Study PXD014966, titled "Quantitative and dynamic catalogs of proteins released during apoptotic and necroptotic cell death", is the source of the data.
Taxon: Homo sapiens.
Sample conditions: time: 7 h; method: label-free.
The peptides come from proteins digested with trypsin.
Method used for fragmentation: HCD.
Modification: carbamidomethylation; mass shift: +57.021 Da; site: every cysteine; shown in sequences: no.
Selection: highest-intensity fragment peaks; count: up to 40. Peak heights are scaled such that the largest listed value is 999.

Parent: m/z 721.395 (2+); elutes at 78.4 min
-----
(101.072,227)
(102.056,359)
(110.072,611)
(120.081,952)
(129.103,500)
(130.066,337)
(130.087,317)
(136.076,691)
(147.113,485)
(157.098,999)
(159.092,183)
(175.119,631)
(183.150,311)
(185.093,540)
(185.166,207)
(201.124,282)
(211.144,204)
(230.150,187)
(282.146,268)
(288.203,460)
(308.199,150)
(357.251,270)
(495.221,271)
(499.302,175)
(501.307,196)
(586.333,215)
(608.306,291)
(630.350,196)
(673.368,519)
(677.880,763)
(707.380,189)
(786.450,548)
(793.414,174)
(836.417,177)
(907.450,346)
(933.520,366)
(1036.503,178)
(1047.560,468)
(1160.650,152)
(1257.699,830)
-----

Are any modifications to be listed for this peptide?
No modifications to list.

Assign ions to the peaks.
immonium Q = 101.072; immonium F = 120.081; a2 = 157.098; y1 = 175.119; internal-PL-CO = 183.150; b2 = 185.093; internal-LS = 201.124; internal-PL = 211.144; b3 = 282.146; internal-PPL = 308.199; y4 = 499.302; y5 = 586.333; y6 = 673.368; y12 2+ = 677.880; y7 = 786.450; y8 = 933.520; y9 = 1047.560; y10 = 1160.650; y11 = 1257.699

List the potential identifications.
SPPLNFLSSPVQR
Est. probability: 99%

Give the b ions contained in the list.
b2 and b3.

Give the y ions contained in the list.
y1, y4, y5, y6, y7, y8, y9, y10, y11 and y12.